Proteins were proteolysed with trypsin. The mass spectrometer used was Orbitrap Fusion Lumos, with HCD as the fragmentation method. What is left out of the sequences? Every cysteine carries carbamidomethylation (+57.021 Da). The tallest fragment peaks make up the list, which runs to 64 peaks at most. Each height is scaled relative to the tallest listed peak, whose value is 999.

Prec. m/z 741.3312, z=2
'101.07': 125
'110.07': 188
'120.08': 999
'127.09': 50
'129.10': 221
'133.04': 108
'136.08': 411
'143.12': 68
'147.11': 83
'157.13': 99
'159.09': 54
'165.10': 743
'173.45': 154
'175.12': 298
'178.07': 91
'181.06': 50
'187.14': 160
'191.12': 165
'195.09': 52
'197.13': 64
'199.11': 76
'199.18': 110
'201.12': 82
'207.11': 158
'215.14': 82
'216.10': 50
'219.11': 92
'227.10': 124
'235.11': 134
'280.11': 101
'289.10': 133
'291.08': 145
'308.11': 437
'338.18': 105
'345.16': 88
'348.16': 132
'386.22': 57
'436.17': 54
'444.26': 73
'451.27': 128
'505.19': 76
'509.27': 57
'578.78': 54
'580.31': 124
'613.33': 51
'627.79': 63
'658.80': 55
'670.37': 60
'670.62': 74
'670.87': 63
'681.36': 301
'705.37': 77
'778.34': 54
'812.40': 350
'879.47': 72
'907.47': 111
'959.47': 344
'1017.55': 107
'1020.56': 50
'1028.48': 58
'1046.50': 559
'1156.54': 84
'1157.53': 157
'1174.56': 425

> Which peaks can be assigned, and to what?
{"175.12": "y1", "338.18": "y2", "451.27": "y3", "580.31": "y4", "681.36": "y5", "1046.50": "y8", "1174.56": "y9", "308.11": "b2", "436.17": "b3", "1028.48": "y8-H2O", "1156.54": "y9-H2O", "1157.53": "y9-NH3", "578.78": "y9-H2O(2+)", "658.80": "y10-H2O(2+)", "280.11": "a2", "191.12": "internal-AF-CO", "219.11": "internal-AF", "289.10": "internal-CQ", "101.07": "imm(Q)", "120.08": "imm(F)", "133.04": "imm(C(cam))", "136.08": "imm(Y)"}

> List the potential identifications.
{"FCQAFM(ox)TELYR": "99%"}

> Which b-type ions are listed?
b2 and b3.

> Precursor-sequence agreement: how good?
Theory gives m/z 741.3312; the error is then 0.0 ppm.

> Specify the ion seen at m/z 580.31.
The ion at m/z 580.31 is y4, corresponding to the last 4 residues (ELYR), charge 1+.